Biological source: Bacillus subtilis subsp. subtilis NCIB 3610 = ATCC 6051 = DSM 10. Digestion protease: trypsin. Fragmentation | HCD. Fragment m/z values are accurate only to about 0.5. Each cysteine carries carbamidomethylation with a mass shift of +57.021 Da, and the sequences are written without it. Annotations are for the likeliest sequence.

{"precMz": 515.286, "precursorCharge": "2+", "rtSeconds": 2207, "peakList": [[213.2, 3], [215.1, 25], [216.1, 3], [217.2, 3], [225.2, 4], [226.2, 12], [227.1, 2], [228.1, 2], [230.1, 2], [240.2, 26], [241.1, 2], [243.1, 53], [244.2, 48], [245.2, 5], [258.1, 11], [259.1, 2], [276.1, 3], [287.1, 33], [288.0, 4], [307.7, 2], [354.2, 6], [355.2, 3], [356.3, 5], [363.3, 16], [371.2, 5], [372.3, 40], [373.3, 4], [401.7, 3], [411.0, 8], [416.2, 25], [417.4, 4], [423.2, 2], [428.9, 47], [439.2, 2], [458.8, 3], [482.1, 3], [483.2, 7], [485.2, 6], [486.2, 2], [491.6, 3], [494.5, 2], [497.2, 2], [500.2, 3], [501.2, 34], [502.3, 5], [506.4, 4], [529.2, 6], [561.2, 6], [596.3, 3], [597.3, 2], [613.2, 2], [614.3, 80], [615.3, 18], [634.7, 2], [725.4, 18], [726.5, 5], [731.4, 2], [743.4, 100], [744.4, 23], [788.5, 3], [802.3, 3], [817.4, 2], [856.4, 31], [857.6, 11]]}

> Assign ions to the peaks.
y_3 = 372.3, y_4 = 501.2, y_5 = 614.3, y_6 = 743.4, y_7 = 856.4, y_7^2 = 428.9, b_2 = 287.1, b_3 = 416.2, b_4 = 529.2, y_2-H2O = 226.2, y_3-H2O = 354.2, y_4-H2O = 483.2, y_5-H2O = 596.3, y_6-H2O = 725.4, y_6-H2O^2 = 363.3, y_3 13C = 373.3, y_4 13C = 502.3, y_5 13C = 615.3, y_6-H2O 13C = 726.5, y_6 13C = 744.4, y_7 13C = 857.6

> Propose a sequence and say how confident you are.
(ac)-MIEIEKPK (99%)

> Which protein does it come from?
DNA-directed RNA polymerase subunit alpha (rpoA, P20429), residues 1 to 8.

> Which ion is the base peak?
m/z 743.4 is assigned as y_6, that is, the last 6 residues (EIEKPK), charge 1+.